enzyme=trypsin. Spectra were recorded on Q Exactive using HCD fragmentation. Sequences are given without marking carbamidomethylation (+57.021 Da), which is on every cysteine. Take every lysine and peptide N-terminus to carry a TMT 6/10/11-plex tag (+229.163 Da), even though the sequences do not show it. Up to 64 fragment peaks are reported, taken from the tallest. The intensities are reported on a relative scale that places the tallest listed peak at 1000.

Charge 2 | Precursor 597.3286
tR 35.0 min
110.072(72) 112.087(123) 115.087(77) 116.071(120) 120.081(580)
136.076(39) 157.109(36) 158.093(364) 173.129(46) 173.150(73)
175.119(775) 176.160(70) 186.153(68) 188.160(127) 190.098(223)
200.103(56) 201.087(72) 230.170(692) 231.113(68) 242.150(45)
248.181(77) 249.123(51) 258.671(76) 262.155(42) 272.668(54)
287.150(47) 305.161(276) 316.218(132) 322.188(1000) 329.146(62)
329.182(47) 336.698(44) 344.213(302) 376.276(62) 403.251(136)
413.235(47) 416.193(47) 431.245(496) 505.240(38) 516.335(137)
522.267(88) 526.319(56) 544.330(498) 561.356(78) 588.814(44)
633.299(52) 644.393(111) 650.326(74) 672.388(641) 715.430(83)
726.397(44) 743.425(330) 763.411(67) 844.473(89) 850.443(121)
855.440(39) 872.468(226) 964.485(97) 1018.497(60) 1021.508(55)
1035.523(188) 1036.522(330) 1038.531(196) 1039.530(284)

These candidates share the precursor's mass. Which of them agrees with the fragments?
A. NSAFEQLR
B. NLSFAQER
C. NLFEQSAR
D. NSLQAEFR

Selected: D, NSLQAEFR. Matching b and y ions: 5 for A, 5 for B, 3 for C and 12 for D.

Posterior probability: 99%
Labelled peaks:
Imm-R-NH3: 112.087
Imm-F: 120.081
y1-H2O: 157.109
y1-NH3: 158.093
y1: 175.119
int QA: 200.103
int AE: 201.087
tag ion: 230.170
int LQ: 242.150
y2-NH3: 305.161
a1: 316.218
y2: 322.188
int QAE: 329.146
int SLQ: 329.182
b1: 344.213
a2: 403.251
b2-H2O: 413.235
b2: 431.245
y4-NH3: 505.240
a3: 516.335
y4: 522.267
b3-H2O: 526.319
b3: 544.330
p-NH3++: 588.814
y5-NH3: 633.299
a4: 644.393
y5: 650.326
b4: 672.388
a5: 715.430
b5-NH3: 726.397
b5: 743.425
y6: 763.411
a6: 844.473
y7: 850.443
b6-NH3: 855.440
b6: 872.468